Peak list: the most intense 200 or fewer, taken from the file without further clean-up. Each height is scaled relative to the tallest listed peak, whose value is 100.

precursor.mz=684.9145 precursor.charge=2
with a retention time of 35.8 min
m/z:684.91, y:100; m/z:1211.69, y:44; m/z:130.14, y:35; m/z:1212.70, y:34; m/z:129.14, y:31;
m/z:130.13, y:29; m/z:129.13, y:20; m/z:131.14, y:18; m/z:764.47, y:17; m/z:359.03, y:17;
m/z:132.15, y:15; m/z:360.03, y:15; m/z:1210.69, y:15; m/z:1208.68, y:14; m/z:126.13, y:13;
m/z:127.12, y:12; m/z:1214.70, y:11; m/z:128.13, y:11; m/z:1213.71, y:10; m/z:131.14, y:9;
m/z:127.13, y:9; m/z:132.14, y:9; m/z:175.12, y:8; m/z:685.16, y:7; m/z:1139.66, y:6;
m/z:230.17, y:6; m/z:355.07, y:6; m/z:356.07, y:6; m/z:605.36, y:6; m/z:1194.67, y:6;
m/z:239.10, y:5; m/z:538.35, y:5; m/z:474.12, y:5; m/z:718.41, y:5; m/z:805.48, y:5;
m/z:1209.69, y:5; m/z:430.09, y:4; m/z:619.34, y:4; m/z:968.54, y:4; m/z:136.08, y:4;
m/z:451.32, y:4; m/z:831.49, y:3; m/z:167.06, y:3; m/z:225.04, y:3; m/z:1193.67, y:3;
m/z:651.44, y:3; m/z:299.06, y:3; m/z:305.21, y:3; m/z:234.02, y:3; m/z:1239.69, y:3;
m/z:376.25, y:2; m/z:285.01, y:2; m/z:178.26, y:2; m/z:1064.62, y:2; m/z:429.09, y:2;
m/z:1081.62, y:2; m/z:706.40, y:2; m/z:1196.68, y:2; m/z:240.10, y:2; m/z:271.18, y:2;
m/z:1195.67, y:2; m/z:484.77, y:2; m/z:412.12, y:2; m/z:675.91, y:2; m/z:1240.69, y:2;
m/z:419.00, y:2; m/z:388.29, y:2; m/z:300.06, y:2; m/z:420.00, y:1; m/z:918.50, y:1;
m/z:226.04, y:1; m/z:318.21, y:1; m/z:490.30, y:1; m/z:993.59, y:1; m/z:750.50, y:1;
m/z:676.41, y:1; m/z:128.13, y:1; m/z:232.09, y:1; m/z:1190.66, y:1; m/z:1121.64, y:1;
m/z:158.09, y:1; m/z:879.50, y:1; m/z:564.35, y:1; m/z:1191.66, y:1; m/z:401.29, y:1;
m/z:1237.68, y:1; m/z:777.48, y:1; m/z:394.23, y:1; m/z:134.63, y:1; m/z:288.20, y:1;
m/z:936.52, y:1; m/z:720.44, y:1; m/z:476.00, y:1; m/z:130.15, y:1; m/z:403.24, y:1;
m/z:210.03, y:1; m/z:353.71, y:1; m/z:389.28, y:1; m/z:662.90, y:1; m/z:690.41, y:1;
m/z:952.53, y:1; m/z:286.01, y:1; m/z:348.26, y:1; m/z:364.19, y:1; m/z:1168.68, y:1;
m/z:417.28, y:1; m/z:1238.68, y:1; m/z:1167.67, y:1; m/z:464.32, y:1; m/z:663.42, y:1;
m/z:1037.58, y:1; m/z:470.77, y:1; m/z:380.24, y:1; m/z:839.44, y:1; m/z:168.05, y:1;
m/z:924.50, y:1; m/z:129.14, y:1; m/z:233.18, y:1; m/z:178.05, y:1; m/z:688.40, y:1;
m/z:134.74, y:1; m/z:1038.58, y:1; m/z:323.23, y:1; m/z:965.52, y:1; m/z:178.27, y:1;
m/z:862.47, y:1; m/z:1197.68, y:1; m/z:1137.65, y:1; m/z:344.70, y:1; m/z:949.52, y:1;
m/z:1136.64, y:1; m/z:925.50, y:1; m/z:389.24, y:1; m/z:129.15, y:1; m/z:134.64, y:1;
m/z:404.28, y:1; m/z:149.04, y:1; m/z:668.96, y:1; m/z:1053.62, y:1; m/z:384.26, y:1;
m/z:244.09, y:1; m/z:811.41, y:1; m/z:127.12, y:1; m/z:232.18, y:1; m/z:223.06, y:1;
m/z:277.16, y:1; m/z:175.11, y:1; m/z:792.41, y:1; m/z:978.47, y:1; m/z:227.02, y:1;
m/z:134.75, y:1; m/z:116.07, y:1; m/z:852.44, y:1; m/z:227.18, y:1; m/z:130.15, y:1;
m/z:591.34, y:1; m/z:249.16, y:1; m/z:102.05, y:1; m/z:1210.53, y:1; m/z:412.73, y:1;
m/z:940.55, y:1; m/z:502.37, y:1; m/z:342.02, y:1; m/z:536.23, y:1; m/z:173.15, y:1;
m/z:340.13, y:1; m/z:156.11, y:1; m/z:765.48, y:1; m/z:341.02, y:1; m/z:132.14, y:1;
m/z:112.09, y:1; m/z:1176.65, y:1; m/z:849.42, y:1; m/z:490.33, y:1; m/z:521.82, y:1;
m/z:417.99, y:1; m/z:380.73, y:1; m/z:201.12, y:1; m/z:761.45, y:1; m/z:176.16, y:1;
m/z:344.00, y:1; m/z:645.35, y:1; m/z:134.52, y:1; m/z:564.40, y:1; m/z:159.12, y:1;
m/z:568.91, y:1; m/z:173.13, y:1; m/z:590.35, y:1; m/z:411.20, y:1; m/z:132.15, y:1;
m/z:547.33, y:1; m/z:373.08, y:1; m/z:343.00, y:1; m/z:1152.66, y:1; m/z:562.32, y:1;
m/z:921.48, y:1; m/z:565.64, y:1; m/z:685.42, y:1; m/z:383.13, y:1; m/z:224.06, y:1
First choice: K(+304.21)GDTVYILR
Certainty: very likely
Next best: (+304.21)-KGDTVYILR [long shot]
Mods: a TMTpro tag on K1 | Formula: C56[13C]7H106N14[15N]2O17 | Monoisotopic mass: 1367.8097 Da | Precursor error: +3.4 ppm | Protein: Sorbin and SH3 domain-containing protein 2 (Sorbs2, Q3UTJ2) | Protein positions: 966-974 | Order not fixed by the main ion series: none
Matched peaks for the first candidate:
* 684.91 = precursor++
* 130.14 = reporter ion
* 129.14 = reporter ion
* 130.13 = reporter ion
* 129.13 = reporter ion
* 131.14 = reporter ion
* 764.47 = y6
* 132.15 = reporter ion
* 126.13 = reporter ion
* 127.12 = reporter ion
* 128.13 = reporter ion
* 131.14 = reporter ion
* 127.13 = reporter ion
* 132.14 = reporter ion
* 175.12 = y1
* 605.36 = b3
* 805.48 = b5
* 968.54 = b6
* 136.08 = Y immonium
* 305.21 = intact tag
* 1081.62 = b7
* 706.40 = b4
* 271.18 = y2-NH3
* 484.77 = b6++
* 675.91 = precursor-H2O++
* 918.50 = y8-H2O
* 676.41 = precursor-NH3++
* 128.13 = reporter ion
* 158.09 = y1-NH3
* 879.50 = y7
* 564.35 = y4
* 401.29 = y3
* 777.48 = a5
* 394.23 = b5-H2O++
* 288.20 = y2
* 936.52 = y8
* 130.15 = reporter ion
* 403.24 = b5++
* 353.71 = b4++
* 364.19 = internal TVY
* 663.42 = y5
* 129.14 = reporter ion
* 688.40 = b4-H2O
* 862.47 = y7-NH3
* 344.70 = b4-H2O++
* 1053.62 = a7
* 384.26 = y3-NH3
* 127.12 = reporter ion
* 940.55 = a6
* 765.48 = y6 isotope
* 132.14 = reporter ion
* 112.09 = R-NH3 immonium
* 490.33 = b2
* 132.15 = reporter ion
* 547.33 = y4-NH3
* 685.42 = precursor++ isotope

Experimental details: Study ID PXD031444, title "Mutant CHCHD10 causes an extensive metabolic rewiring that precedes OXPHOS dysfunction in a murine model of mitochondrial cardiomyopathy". Biological source: Mus musculus. Sample details: material: heart. Digest: trypsin. Instrument: Orbitrap Fusion Lumos, HCD.